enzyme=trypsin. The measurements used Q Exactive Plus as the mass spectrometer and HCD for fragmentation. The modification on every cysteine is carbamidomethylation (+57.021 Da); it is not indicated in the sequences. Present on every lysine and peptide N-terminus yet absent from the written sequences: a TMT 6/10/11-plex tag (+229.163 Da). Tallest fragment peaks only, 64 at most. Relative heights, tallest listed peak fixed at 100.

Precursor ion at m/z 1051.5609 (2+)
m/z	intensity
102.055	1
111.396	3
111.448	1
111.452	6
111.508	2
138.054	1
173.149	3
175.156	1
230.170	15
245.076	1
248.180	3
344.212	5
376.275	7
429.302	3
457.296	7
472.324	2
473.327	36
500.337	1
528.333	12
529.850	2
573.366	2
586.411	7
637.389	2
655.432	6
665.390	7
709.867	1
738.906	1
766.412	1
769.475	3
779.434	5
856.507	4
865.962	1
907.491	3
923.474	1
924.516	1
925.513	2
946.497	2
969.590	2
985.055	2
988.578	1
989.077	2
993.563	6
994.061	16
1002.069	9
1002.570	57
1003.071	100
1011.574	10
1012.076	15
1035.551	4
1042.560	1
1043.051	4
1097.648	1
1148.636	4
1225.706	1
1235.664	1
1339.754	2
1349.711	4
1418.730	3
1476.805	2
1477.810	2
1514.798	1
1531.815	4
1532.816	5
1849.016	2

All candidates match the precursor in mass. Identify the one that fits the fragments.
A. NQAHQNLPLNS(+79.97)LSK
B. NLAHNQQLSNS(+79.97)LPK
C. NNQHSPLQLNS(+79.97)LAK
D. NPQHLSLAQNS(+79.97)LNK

(B)
Ion types: b and y; matched: 3 for A, 13 for B, 2 for C and 2 for D.

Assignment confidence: very high, 99%
Fragment matches: y1 (376.275), y2 (473.327), y3 (586.411), b1 (344.212), b2 (457.296), b3 (528.333), b4 (665.390), b5 (779.434), b6 (907.491), b7 (1035.551), b8 (1148.636), b9 (1235.664), b10 (1349.711), y4-H3PO4 (655.432), y5-H3PO4 (769.475), y6-H3PO4 (856.507), y7-H3PO4 (969.590), y8-H3PO4 (1097.648), y9-H3PO4 (1225.706), y10-H3PO4 (1339.754), y11-H3PO4 (1476.805), y11-H3PO4 2+ (738.906), b11-H3PO4 (1418.730), b11-H3PO4 2+ (709.867), b12-H3PO4 (1531.815), b12-H3PO4 2+ (766.412), a2 (429.302), a3 (500.337), precursor-H3PO4 2+ (1002.570), precursor-H2O 2+ (1042.560), precursor-NH3 2+ (1043.051), intact tag (230.170), precursor-H3PO4 2+ iso1 (1003.071), y11-H3PO4 iso1 (1477.810), b12-H3PO4 iso1 (1532.816)